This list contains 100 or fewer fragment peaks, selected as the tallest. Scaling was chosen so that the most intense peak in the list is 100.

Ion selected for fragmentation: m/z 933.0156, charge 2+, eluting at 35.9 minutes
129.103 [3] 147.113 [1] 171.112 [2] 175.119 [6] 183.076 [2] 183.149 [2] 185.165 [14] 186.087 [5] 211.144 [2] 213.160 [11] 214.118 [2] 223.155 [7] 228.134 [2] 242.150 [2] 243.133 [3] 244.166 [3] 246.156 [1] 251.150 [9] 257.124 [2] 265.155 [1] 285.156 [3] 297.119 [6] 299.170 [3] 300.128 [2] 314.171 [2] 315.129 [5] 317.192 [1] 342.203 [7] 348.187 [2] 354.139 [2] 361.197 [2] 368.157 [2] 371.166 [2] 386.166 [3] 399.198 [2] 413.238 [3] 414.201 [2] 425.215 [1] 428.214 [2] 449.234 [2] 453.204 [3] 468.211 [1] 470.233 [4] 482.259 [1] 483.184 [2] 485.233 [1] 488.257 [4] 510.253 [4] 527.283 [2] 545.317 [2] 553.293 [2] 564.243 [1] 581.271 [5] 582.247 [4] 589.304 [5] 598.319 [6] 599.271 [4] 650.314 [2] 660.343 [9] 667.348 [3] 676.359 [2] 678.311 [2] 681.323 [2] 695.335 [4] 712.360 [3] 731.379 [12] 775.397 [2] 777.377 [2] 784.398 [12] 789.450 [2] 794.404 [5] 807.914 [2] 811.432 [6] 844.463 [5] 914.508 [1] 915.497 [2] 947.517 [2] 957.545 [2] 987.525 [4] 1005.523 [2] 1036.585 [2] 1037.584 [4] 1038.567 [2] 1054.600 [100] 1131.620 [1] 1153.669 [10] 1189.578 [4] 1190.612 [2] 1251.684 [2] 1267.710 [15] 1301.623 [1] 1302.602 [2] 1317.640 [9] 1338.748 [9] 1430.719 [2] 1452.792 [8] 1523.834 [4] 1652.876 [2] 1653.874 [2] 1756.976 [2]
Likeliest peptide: VIEANANVPLLAATGNAAR [very high]
Modified residues: none; Precursor mass error: -0.0 ppm; Bonds covered: 16 of 18; Specificity: one end was not made by the enzyme
Fragment assignments:
175.119 y1
183.149 internal PL-CO
185.165 a2
186.087 internal AN
211.144 internal PL
213.160 b2
214.118 internal NV
243.133 internal IE
246.156 y2
257.124 internal ANA
285.156 internal ANV
297.119 internal EAN-H2O
300.128 internal NAN
314.171 internal IEA
315.129 internal EAN
317.192 y3
342.203 b3
371.166 internal ANAN
386.166 internal EANA
399.198 internal NANV
413.238 b4
428.214 internal IEAN
488.257 y5
510.253 b5-NH3
527.283 b5
589.304 y6
598.319 b6
660.343 y7
695.335 b7-NH3
712.360 b7
731.379 y8
794.404 b8-NH3
811.432 b8
844.463 y9
957.545 y10
1036.585 y11-H2O
1054.600 y11
1153.669 y12
1267.710 y13
1338.748 y14
1452.792 y15
1523.834 y16
1652.876 y17
1653.874 y17 isotope

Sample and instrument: Protease for the digest: trypsin. Instrument of acquisition: Q Exactive.